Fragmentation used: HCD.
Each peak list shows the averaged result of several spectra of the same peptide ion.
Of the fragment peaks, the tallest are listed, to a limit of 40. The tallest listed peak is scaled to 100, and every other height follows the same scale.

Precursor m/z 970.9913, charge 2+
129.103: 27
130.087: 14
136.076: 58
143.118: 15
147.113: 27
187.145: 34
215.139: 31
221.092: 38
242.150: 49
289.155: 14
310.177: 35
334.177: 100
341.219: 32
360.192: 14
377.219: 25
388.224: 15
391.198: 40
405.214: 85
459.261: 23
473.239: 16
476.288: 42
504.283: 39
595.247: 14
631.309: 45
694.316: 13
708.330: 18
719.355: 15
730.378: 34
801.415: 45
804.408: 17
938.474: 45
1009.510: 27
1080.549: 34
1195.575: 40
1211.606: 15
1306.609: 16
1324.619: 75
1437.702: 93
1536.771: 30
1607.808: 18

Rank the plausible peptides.
YGIAVIEDAAHAVGTYYK (prob. 0.99)

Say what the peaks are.
334.177 -> b3 | 1437.702 -> y13 | 405.214 -> b4 | 1324.619 -> y12 | 136.076 -> immonium Y | 242.150 -> internal-GIA | 938.474 -> y8 | 801.415 -> y7 | 631.309 -> y5 | 476.288 -> a5 | 1195.575 -> y11 | 504.283 -> b5 | 221.092 -> b2 | 310.177 -> y2 | 1080.549 -> y10 | 730.378 -> y6 | 341.219 -> internal-GIAV | 1536.771 -> y14 | 129.103 -> y1-H2O | 1009.510 -> y9 | 147.113 -> y1 | 377.219 -> a4 | 1607.808 -> y15 | 804.408 -> y15++ | 1306.609 -> y12-H2O | 473.239 -> y3 | 1211.606 -> b12 | 719.355 -> y13++ | 130.087 -> y1-NH3

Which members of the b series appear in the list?
b2, b3, b4, b5 and b12.

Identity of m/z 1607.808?
For m/z 1607.808, the assignment is y15: the last 15 residues (AVIEDAAHAVGTYYK), charge 1+.

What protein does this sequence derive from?
UDP-4-amino-4-deoxy-L-arabinose--oxoglutarate aminotransferase (arnB, P77690), residues 153 to 170.